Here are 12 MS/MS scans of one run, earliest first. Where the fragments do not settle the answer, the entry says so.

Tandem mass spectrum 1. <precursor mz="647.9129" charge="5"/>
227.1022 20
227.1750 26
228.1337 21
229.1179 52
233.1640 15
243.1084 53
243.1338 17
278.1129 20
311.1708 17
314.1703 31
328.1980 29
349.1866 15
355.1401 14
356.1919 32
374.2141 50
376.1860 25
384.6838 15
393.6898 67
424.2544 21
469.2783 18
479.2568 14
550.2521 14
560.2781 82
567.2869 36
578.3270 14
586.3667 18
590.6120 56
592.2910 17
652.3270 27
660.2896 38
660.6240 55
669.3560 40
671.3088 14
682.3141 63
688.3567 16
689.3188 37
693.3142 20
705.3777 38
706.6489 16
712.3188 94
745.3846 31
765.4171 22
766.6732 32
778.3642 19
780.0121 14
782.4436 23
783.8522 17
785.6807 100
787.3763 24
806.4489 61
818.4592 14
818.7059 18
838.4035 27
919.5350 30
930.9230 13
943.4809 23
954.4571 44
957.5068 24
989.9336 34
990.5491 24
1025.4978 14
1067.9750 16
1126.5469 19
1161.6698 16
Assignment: GANILAEIVGYGVTNDAYHITAPAPEGEGAAR with a calcium ion in place of two protons (+37.947 Da) (unlocalised) 90%
Measured neutral mass: 3234.528 Da
Fragment ions: internal-PE at 227.1022 | internal-IL at 227.1750 | internal-NI at 228.1337 | b3 at 243.1084 | internal-EI at 243.1338 | internal-GYG at 278.1129 | internal-LAE at 314.1703 | a4 at 328.1980 | b4 at 356.1919 | y4 at 374.2141 | y8-H2O(2+) at 384.6838 | y8(2+) at 393.6898 | b5 at 469.2783 | y6 at 560.2781 | b7-NH3 at 652.3270 | y19(3+) at 660.2896 | y19(3+) M+1 at 660.6240 | b7 at 669.3560 | y7-H2O at 671.3088 | y7 at 689.3188 | y20(3+) at 693.3142 | y21(3+) at 712.3188 | b8-NH3 at 765.4171 | y22(3+) at 766.6732 | b8 at 782.4436 | y23(3+) at 785.6807 | y24(3+) at 818.7059 | y10 at 954.4571 | y19(2+) at 989.9336 | y11 at 1025.4978 | y21(2+) at 1067.9750 | y12 at 1126.5469

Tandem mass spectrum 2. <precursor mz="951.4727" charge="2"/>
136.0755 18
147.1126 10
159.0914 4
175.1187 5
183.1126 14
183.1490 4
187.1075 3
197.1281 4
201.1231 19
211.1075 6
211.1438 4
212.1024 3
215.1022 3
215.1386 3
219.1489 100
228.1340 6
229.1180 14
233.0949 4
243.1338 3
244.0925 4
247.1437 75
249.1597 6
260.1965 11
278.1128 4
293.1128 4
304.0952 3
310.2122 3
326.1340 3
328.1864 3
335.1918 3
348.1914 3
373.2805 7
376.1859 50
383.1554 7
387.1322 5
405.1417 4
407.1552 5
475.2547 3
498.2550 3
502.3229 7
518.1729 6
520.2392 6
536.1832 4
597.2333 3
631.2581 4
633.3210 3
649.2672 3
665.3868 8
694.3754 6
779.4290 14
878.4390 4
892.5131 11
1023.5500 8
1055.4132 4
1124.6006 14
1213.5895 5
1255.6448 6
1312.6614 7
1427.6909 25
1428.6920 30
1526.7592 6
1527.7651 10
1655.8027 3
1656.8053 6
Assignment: FVEVN[+0.9840]GMTMLNYEILK 99%
Monoisotopic mass: 1900.9315 Da; Mass error: -0.3 ppm; Measured neutral mass: 1900.931 Da
Fragment ions: immonium Y at 136.0755 | y1 at 147.1126 | internal-VN[+0.9840]-CO at 187.1075 | internal-VE-CO at 201.1231 | internal-VE-H2O at 211.1075 | internal-VN[+0.9840] at 215.1022 | internal-EI-CO at 215.1386 | a2 at 219.1489 | internal-LN at 228.1340 | internal-VE at 229.1180 | internal-MT at 233.0949 | internal-EI at 243.1338 | b2 at 247.1437 | y2 at 260.1965 | internal-NY at 278.1128 | internal-YE at 293.1128 | internal-N[+0.9840]GM at 304.0952 | internal-VEV at 328.1864 | a3 at 348.1914 | y3 at 373.2805 | b3 at 376.1859 | internal-N[+0.9840]GMT at 405.1417 | internal-NYE at 407.1552 | b4 at 475.2547 | y4 at 502.3229 | internal-LNYE at 520.2392 | y5 at 665.3868 | y6 at 779.4290 | y7 at 892.5131 | y8 at 1023.5500 | y9 at 1124.6006 | y10 at 1255.6448 | y11 at 1312.6614 | y12 at 1427.6909 | y12 M+1 at 1428.6920 | y13 at 1526.7592 | y13 M+1 at 1527.7651 | y14 at 1655.8027 | y14 M+1 at 1656.8053

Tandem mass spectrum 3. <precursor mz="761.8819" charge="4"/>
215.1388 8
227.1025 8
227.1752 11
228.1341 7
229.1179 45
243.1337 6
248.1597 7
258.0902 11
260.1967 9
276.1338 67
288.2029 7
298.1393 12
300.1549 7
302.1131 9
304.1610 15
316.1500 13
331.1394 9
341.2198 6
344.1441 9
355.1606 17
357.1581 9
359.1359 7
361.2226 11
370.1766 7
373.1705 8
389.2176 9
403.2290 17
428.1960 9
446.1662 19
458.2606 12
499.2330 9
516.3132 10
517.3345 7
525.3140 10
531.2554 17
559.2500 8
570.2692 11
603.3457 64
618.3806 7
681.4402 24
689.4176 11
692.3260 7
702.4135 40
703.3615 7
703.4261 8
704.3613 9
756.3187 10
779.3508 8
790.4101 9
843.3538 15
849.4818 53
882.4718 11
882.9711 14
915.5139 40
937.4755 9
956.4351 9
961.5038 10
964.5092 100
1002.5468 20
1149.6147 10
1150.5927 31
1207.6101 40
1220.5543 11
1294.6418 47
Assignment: GFAIPC[+57.0215]VAAAM[+15.9949]ALDAGTQMFSPEATSGLIK selected as M+3 50%; GFAIPC[+57.0215]VAAAMALDAGTQM[+15.9949]FSPEATSGLIK selected as M+3 40%
Measured neutral mass: 3043.498 Da (M+3 peak)
Fragment ions under the best match: y2 at 260.1967 | b3 at 276.1338 | a4 at 361.2226 | b4 at 389.2176 | y9(2+) at 458.2606 | y5 at 517.3345 | y6 at 618.3806 | y7 at 689.4176 | y9 at 915.5139 | y10 at 1002.5468 | y11 at 1149.6147

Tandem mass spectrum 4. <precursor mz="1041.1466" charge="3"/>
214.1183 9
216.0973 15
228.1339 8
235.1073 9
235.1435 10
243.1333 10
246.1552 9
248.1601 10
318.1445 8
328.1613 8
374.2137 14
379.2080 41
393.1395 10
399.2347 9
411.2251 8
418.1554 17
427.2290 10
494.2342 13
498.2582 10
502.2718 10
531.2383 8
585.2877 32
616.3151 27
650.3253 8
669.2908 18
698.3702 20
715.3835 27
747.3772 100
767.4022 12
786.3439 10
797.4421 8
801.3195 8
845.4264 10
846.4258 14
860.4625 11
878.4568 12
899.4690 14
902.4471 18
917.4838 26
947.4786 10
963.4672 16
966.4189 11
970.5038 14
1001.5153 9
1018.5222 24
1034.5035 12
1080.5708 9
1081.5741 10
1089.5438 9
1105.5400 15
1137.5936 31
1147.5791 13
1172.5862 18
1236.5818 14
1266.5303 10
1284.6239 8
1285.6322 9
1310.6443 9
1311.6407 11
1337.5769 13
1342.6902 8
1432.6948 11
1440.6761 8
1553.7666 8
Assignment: VYGTDDLAMWNAYAAAGLMAATM[+15.9949]VNQGAAR selected as M+2 60%; VYGTDDLAMWNAYAAAGLM[+15.9949]AATMVNQGAAR selected as M+2 30%
Measured neutral mass: 3120.418 Da (M+2 peak)
Fragment ions under the best match: internal-AAA at 214.1183 | a2 at 235.1435 | y2 at 246.1552 | internal-QGAA at 328.1613 | y4 at 374.2137 | y5 at 502.2718 | y6 at 616.3151 | y7 at 715.3835 | y9-CH4SO at 899.4690 | y9 at 963.4672 | b9 at 966.4189 | y10-CH4SO at 970.5038 | y10 at 1034.5035 | y11 at 1105.5400 | y12-CH4SO at 1172.5862 | y12 at 1236.5818 | b12 at 1337.5769 | y14-CH4SO at 1342.6902

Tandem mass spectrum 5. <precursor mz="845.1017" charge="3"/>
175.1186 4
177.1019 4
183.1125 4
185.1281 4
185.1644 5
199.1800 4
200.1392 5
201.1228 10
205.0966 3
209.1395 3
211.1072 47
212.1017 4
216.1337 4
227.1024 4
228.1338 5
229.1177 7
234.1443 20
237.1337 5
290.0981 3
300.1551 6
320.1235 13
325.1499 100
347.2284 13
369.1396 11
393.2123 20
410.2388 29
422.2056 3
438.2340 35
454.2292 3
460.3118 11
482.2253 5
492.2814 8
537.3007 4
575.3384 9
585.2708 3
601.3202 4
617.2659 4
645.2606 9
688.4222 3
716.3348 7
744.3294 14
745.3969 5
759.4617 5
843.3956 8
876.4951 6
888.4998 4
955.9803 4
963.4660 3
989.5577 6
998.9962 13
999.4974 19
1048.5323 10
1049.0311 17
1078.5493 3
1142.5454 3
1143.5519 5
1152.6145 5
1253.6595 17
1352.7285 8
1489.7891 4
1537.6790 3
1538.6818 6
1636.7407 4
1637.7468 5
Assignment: LNN[-17.0265]IVSSDFAHVTYTEAIDILSK 50%; LN[-17.0265]NIVSSDFAHVTYTEAIDILSK 25%
Measured neutral mass: 2532.283 Da
Fragment ions under the best match: internal-VT-H2O at 183.1125 | internal-AI at 185.1281 | a2 at 200.1392 | internal-VT at 201.1228 | internal-HV-CO at 209.1395 | b2-NH3 at 211.1072 | y2-H2O at 216.1337 | b2 at 228.1338 | internal-ID at 229.1177 | y2 at 234.1443 | internal-HV at 237.1337 | internal-SSD at 290.0981 | internal-AID at 300.1551 | b3 at 325.1499 | y3 at 347.2284 | a4 at 410.2388 | b4 at 438.2340 | y4 at 460.3118 | b5 at 537.3007 | y5 at 575.3384 | y6 at 688.4222 | y13(2+) at 745.3969 | y7 at 759.4617 | y8 at 888.4998 | y9 at 989.5577 | y18(2+) at 998.9962 | y18(2+) M+1 at 999.4974 | y19(2+) at 1048.5323 | y19(2+) M+1 at 1049.0311 | y10 at 1152.6145 | y11 at 1253.6595 | y12 at 1352.7285 | y13 at 1489.7891

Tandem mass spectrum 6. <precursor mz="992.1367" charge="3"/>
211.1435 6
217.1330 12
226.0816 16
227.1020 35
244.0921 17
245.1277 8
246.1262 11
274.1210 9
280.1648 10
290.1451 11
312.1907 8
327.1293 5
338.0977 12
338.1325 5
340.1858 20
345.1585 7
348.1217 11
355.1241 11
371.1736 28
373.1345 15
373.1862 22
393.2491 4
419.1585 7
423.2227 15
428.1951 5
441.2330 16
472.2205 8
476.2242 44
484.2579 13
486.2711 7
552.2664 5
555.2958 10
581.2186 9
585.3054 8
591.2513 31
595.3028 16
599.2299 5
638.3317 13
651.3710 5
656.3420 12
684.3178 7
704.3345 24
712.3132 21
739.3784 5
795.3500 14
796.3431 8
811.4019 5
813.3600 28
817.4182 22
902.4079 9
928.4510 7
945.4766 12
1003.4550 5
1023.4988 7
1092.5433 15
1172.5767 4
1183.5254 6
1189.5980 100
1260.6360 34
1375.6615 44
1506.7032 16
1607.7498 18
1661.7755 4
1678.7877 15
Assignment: ENEPDIIPLC[+57.0215]IATMDAPFQLLDWDR selected as M+2 90%
Monoisotopic mass: 2971.4096 Da; Measured neutral mass: 2973.388 Da (M+2 peak)
Fragment ions: internal-IP at 211.1435 | internal-PF-CO at 217.1330 | b2-H2O at 226.0816 | internal-EP at 227.1020 | b2 at 244.0921 | internal-PF at 245.1277 | internal-LC[+57.0215]-CO at 246.1262 | internal-LC[+57.0215] at 274.1210 | y2 at 290.1451 | internal-C[+57.0215]IA at 345.1585 | internal-TMD at 348.1217 | b3-H2O at 355.1241 | internal-PLC[+57.0215] at 371.1736 | b3 at 373.1345 | internal-PFQ at 373.1862 | internal-ATMD at 419.1585 | y3 at 476.2242 | internal-IPLC[+57.0215] at 484.2579 | internal-PFQL at 486.2711 | internal-PLC[+57.0215]IA at 555.2958 | y4 at 591.2513 | y9(2+) at 595.3028 | internal-PLC[+57.0215]IAT at 656.3420 | y5 at 704.3345 | y6 at 817.4182 | y7-NH3 at 928.4510 | y7 at 945.4766 | y8 at 1092.5433 | y9-NH3 at 1172.5767 | y9 at 1189.5980 | y10 at 1260.6360 | y11 at 1375.6615 | y12 at 1506.7032 | y13 at 1607.7498 | y14 at 1678.7877

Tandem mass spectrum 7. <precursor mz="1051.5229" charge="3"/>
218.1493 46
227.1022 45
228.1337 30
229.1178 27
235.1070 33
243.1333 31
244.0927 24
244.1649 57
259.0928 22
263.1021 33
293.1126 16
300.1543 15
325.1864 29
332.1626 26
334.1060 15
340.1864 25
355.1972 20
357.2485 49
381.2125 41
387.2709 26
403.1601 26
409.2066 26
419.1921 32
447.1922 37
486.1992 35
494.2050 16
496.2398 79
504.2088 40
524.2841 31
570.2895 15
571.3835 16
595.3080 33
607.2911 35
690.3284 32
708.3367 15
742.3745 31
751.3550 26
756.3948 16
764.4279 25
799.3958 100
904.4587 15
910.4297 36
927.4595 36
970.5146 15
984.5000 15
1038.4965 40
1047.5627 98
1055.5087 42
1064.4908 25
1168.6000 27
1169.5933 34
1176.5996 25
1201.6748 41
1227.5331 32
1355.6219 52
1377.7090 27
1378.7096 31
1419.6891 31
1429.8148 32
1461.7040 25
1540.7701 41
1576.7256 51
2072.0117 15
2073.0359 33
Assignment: FTMNITPVLGEM[+15.9949]LLDEYLQQGFVDYAK selected as M+1 99%
Monoisotopic mass: 3150.5294 Da; Measured neutral mass: 3151.547 Da (M+1 peak)
Fragment ions: y2 at 218.1493 | internal-LGE at 300.1543 | internal-GEM[+15.9949] at 334.1060 | y3 at 381.2125 | internal-GFVD at 419.1921 | internal-LGEM[+15.9949] at 447.1922 | b4 at 494.2050 | y4 at 496.2398 | y5 at 595.3080 | b5 at 607.2911 | b6-H2O at 690.3284 | b6 at 708.3367 | y6 at 742.3745 | y7 at 799.3958 | b8 at 904.4587 | y8-NH3 at 910.4297 | y8 at 927.4595 | y9-NH3 at 1038.4965 | y9 at 1055.5087 | y10 at 1168.6000 | y10 M+1 at 1169.5933

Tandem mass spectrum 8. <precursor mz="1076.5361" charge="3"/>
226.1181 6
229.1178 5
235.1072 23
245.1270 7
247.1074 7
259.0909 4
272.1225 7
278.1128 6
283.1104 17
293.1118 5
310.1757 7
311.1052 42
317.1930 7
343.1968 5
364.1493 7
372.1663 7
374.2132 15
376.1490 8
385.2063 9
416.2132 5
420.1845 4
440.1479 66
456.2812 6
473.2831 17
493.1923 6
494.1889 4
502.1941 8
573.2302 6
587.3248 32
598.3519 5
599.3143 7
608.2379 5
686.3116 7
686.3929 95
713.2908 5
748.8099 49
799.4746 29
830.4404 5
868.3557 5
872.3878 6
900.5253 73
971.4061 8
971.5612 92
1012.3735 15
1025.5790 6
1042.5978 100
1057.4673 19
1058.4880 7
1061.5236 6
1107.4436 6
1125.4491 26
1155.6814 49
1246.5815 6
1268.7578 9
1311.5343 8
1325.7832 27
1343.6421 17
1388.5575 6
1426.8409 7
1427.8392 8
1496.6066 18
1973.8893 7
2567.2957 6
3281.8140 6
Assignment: M[+15.9949]YEPADW[+31.9898]ALWNAYAATGLLAATIVNVGAAR 85%
Monoisotopic mass: 3226.5757 Da; Mass error: +3.3 ppm; Measured neutral mass: 3226.586 Da
Fragment ions: internal-AY at 235.1072 | b2-CH4SO at 247.1074 | a2 at 283.1104 | internal-YE at 293.1118 | b2 at 311.1052 | y3 at 317.1930 | internal-ATGL at 343.1968 | internal-WNA at 372.1663 | y4 at 374.2132 | b3-CH4SO at 376.1490 | internal-NAYA at 420.1845 | b3 at 440.1479 | y5 at 473.2831 | internal-PADW[+31.9898] at 502.1941 | internal-PADW[+31.9898]A at 573.2302 | y6 at 587.3248 | b5 at 608.2379 | internal-PADW[+31.9898]AL at 686.3116 | y7 at 686.3929 | y8 at 799.4746 | y9 at 900.5253 | y10 at 971.5612 | b8 at 1012.3735 | y11-NH3 at 1025.5790 | y11 at 1042.5978 | b9-H2O at 1107.4436 | b9 at 1125.4491 | y12 at 1155.6814 | y13 at 1268.7578 | b10 at 1311.5343 | y14 at 1325.7832 | y15 at 1426.8409 | y15 M+1 at 1427.8392 | b12 at 1496.6066

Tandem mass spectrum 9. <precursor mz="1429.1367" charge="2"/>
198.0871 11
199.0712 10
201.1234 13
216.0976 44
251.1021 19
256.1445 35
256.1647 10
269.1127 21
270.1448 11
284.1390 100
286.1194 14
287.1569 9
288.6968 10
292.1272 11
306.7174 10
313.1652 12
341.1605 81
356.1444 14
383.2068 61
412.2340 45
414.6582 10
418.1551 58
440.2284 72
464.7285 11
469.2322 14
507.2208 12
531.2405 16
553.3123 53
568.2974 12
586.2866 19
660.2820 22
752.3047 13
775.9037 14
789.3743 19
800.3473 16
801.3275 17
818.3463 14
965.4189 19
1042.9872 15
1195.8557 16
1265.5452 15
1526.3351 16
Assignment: NTSDIESAFGDGAYATAFMGPWVISSY 90%
Monoisotopic mass: 2856.2589 Da; Mass error: -0.0 ppm; Measured neutral mass: 2856.259 Da
Fragment ions: b2-H2O at 198.0871 | b2-NH3 at 199.0712 | b2 at 216.0976 | y2-H2O at 251.1021 | y2 at 269.1127 | internal-MGP at 286.1194 | internal-GAY at 292.1272 | internal-GPW at 341.1605 | y3 at 356.1444 | internal-PWV at 383.2068 | b4 at 418.1551 | internal-GPWV at 440.2284 | y4 at 469.2322 | b5 at 531.2405 | y5 at 568.2974 | b6 at 660.2820 | b8-H2O at 800.3473 | b8-NH3 at 801.3275 | b8 at 818.3463 | b9 at 965.4189

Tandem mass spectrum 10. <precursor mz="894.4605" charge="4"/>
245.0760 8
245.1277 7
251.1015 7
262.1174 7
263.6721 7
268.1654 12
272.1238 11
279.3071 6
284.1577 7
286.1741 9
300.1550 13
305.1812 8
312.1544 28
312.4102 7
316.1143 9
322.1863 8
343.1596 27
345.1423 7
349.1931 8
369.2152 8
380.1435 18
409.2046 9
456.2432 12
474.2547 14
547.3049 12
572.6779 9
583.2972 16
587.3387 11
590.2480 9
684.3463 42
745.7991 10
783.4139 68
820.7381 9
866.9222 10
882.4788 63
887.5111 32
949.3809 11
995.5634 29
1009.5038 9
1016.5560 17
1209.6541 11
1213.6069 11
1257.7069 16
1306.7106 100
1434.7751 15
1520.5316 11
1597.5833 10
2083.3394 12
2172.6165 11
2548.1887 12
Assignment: TSTALLEVDEAAFNVVTDYVQPDVLVVTNFFR selected as M+2 85%; TSTALLEVDEAAFN[+0.9840]VVTDYVQPDVLVVTNFFR selected as M+1 5%
Monoisotopic mass: 3571.8086 Da; Measured neutral mass: 3573.813 Da (M+2 peak)
Fragment ions under the best match: internal-DE at 245.0760 | internal-FN at 262.1174 | internal-TAL-H2O at 268.1654 | b3-H2O at 272.1238 | internal-TAL at 286.1741 | internal-PDV at 312.1544 | internal-DEA at 316.1143 | y2 at 322.1863 | b4-H2O at 343.1596 | internal-TDY at 380.1435 | b5-H2O at 456.2432 | b5 at 474.2547 | y4 at 583.2972 | b6 at 587.3387 | y5 at 684.3463 | y6 at 783.4139 | y7 at 882.4788 | y8 at 995.5634 | y10 at 1209.6541 | y11 at 1306.7106 | y12 at 1434.7751

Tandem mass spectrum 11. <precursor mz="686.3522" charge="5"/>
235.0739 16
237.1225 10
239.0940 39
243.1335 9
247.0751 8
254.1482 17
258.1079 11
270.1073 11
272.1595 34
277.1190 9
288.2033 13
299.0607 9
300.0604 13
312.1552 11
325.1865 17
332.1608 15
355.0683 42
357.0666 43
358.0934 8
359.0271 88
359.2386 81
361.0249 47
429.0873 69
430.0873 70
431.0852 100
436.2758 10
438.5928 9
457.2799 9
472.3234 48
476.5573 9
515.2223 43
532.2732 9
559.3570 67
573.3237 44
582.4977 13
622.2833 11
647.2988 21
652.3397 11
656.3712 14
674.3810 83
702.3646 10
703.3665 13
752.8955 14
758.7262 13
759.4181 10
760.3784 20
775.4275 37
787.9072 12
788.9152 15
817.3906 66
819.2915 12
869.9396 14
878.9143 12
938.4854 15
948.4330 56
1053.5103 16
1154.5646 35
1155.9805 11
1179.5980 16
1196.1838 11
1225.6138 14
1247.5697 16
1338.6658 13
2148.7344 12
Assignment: GLTAASGIDALTHALEAYVSM[+15.9949]LATDYTDSLALR selected as M+1 85%
Monoisotopic mass: 3425.7025 Da; Measured neutral mass: 3426.725 Da (M+1 peak)
Fragment ions: b3-H2O at 254.1482 | b3 at 272.1595 | y2 at 288.2033 | b4-H2O at 325.1865 | internal-M[+15.9949]LA at 332.1608 | y3 at 359.2386 | y4 at 472.3234 | y5 at 559.3570 | y6-H2O at 656.3712 | y6 at 674.3810 | y7 at 775.4275 | b17-H2O(2+) at 787.9072 | y8 at 938.4854 | y9 at 1053.5103 | y10 at 1154.5646 | y11 at 1225.6138 | y12 at 1338.6658

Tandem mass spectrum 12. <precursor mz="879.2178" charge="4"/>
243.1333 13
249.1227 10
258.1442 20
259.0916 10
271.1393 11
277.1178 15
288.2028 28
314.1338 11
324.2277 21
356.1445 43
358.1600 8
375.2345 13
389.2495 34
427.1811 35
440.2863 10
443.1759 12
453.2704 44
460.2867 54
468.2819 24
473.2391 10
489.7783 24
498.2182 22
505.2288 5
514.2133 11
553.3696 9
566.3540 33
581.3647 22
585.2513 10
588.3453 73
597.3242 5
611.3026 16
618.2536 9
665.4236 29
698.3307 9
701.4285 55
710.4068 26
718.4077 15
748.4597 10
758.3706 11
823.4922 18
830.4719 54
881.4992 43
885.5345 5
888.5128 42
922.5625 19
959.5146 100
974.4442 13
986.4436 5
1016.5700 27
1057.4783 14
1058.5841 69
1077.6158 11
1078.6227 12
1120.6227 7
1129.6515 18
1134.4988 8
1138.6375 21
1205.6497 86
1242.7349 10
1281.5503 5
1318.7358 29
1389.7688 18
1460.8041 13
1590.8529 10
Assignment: SGIPLIEIVTDPVFESPEEAALFVEELQATLR selected as M+1 99%
Monoisotopic mass: 3511.8338 Da; Measured neutral mass: 3512.842 Da (M+1 peak)
Fragment ions: internal-IE at 243.1333 | internal-FE-CO at 249.1227 | b3 at 258.1442 | internal-EE at 259.0916 | internal-FE at 277.1178 | y2 at 288.2028 | internal-TDP at 314.1338 | internal-IPL at 324.2277 | internal-PEE at 356.1445 | internal-VEE at 358.1600 | y3 at 389.2495 | internal-PEEA at 427.1811 | a5 at 440.2863 | internal-ESPE at 443.1759 | internal-PLIE at 453.2704 | y4 at 460.2867 | b5 at 468.2819 | internal-PVFE at 473.2391 | internal-PEEAA at 498.2182 | internal-FVEE at 505.2288 | a6 at 553.3696 | internal-PLIEI at 566.3540 | b6 at 581.3647 | y5 at 588.3453 | internal-PEEAAL at 611.3026 | internal-PLIEIV at 665.4236 | y6 at 701.4285 | b7 at 710.4068 | b8 at 823.4922 | y7 at 830.4719 | b9 at 922.5625 | y8 at 959.5146 | y9 at 1058.5841 | b11-H2O at 1120.6227 | b11 at 1138.6375 | y10 at 1205.6497 | y11 at 1318.7358 | y12 at 1389.7688 | y13 at 1460.8041

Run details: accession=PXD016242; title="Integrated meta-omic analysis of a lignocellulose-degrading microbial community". Recorded for this sample: organism: SEM1b microbial consortium (Ruminiclostridium thermocellum, Coprothermobacter proteolyticus, Methanothermobacter thermautotrophicus and others); material: cells from culture; medium: spruce cellulose medium; time: 18 h. The enzyme used for digestion was trypsin. The mass spectrometer used was Q Exactive, with HCD as the fragmentation method.